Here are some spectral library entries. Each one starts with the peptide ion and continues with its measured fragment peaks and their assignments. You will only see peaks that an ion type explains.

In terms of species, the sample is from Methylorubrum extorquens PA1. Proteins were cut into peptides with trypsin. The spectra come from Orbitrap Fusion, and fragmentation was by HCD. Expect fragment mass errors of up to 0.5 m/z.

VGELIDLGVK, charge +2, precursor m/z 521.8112
147.15  16.3 "y1"
157.07  62.8 "b2"
258.11  13.0 "a3"
286.04  63.3 "b3"
303.13  25.0 "y3"
322.75  10.2 "y6 2+"
371.22  13.1 "a4"
379.40  7.7 "y7 2+"
381.12  6.2 "b4-H2O"
399.30  17.9 "b4 or y4-NH3"
416.29  52.8 "y4"
417.34  7.4 "y4 13C"
512.82  7.2 "p-H2O 2+"
531.31  55.0 "y5"
532.33  6.1 "y5 13C"
644.41  100.0 "y6"
645.40  15.9 "y6 13C"
757.53  71.6 "y7"
758.49  10.0 "y7 13C"
886.60  28.7 "y8"
887.52  9.8 "y8 13C"
925.58  5.4 "y9-H2O"
943.58  89.7 "y9"
944.58  18.6 "y9 13C"
Est. probability: 0.99

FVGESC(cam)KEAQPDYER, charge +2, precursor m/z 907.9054
136.30  17.6 "imm(Y)"
175.14  34.4 "y1"
219.27  47.5 "a2"
433.23  20.0 "b4"
467.21  65.9 "y3"
468.26  16.8 "y3 13C"
568.36  16.9 "y9 2+"
679.42  94.4 "y5"
691.92  20.0 "y11 2+"
785.22  100.0 "y13 2+"
790.34  28.9 "b7-H2O or y6-NH3"
808.41  18.6 "b7"
834.73  18.7 "y14 2+"
878.49  52.0 "y7"
879.36  34.5 "y7 13C"
937.50  18.5 "b8"
1007.42  59.2 "y8"
1135.57  24.6 "y9"
1136.60  39.8 "b10"
1137.50  32.0 "b10 13C"
1382.66  17.6 "y11"
Est. probability: 0.99

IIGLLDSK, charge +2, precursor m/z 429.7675
129.12  9.8 "y1-H2O"
147.11  8.1 "y1"
199.22  100.0 "a2"
216.02  8.6 "y2-H2O"
227.16  12.6 "b2"
234.13  39.1 "y2"
284.15  13.3 "b3"
331.20  3.8 "y3-H2O"
349.13  27.0 "y3"
373.17  3.6 "y7 2+"
444.13  3.0 "y4-H2O"
462.23  12.1 "y4"
463.23  3.8 "y4 13C"
575.38  3.2 "y5"
614.33  5.7 "y6-H2O"
632.40  88.0 "y6"
633.38  23.2 "y6 13C"
745.54  14.6 "y7"
Est. probability: 0.99